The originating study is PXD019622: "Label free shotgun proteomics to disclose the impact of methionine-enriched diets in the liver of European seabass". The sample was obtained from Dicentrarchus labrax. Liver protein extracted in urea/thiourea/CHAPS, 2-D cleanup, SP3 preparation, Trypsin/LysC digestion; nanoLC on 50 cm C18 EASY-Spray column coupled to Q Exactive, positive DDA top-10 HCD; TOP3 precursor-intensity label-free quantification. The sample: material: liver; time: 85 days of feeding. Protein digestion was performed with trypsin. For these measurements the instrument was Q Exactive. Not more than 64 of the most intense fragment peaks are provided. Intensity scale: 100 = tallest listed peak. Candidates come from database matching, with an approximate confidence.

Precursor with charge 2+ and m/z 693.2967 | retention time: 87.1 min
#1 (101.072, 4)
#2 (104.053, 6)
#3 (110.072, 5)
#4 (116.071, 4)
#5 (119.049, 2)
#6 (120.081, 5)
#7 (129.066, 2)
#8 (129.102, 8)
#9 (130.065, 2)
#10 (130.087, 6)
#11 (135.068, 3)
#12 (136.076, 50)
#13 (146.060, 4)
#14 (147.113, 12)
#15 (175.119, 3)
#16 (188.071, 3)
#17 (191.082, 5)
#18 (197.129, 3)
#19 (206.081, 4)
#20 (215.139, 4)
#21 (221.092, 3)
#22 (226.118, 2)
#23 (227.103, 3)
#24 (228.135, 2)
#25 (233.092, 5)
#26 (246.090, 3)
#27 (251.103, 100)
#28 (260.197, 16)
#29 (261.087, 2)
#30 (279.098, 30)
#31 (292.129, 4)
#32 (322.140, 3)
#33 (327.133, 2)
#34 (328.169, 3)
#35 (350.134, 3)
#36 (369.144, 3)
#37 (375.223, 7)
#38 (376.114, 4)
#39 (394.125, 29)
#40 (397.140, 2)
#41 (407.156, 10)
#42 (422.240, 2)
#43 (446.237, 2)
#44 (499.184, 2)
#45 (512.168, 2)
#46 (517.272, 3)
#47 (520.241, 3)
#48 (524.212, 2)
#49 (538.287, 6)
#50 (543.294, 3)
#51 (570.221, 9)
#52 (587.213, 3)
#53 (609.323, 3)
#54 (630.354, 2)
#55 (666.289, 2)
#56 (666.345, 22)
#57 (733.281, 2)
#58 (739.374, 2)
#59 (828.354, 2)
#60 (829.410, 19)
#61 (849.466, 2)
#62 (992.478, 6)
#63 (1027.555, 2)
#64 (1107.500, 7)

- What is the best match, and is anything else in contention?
  DYDYYGAYDIK (confident)

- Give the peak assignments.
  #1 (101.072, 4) GA-CO internal
#2 (104.053, 6) none
#3 (110.072, 5) none
#4 (116.071, 4) none
#5 (119.049, 2) none
#6 (120.081, 5) none
#7 (129.066, 2) GA internal
#8 (129.102, 8) y1-H2O
#9 (130.065, 2) none
#10 (130.087, 6) y1-NH3
#11 (135.068, 3) none
#12 (136.076, 50) immonium Y
#13 (146.060, 4) none
#14 (147.113, 12) y1
#15 (175.119, 3) none
#16 (188.071, 3) none
#17 (191.082, 5) none
#18 (197.129, 3) none
#19 (206.081, 4) none
#20 (215.139, 4) none
#21 (221.092, 3) YG internal
#22 (226.118, 2) none
#23 (227.103, 3) none
#24 (228.135, 2) none
#25 (233.092, 5) none
#26 (246.090, 3) none
#27 (251.103, 100) a2
#28 (260.197, 16) y2
#29 (261.087, 2) b2-H2O
#30 (279.098, 30) b2
#31 (292.129, 4) YGA internal
#32 (322.140, 3) none
#33 (327.133, 2) YY internal
#34 (328.169, 3) none
#35 (350.134, 3) AYD internal
#36 (369.144, 3) none
#37 (375.223, 7) y3
#38 (376.114, 4) b3-H2O
#39 (394.125, 29) b3
#40 (397.140, 2) none
#41 (407.156, 10) GAYD internal
#42 (422.240, 2) none
#43 (446.237, 2) none
#44 (499.184, 2) DYYG internal
#45 (512.168, 2) none
#46 (517.272, 3) none
#47 (520.241, 3) none
#48 (524.212, 2) none
#49 (538.287, 6) y4
#50 (543.294, 3) none
#51 (570.221, 9) none
#52 (587.213, 3) none
#53 (609.323, 3) y5
#54 (630.354, 2) none
#55 (666.289, 2) none
#56 (666.345, 22) y6
#57 (733.281, 2) none
#58 (739.374, 2) none
#59 (828.354, 2) none
#60 (829.410, 19) y7
#61 (849.466, 2) none
#62 (992.478, 6) y8
#63 (1027.555, 2) none
#64 (1107.500, 7) y9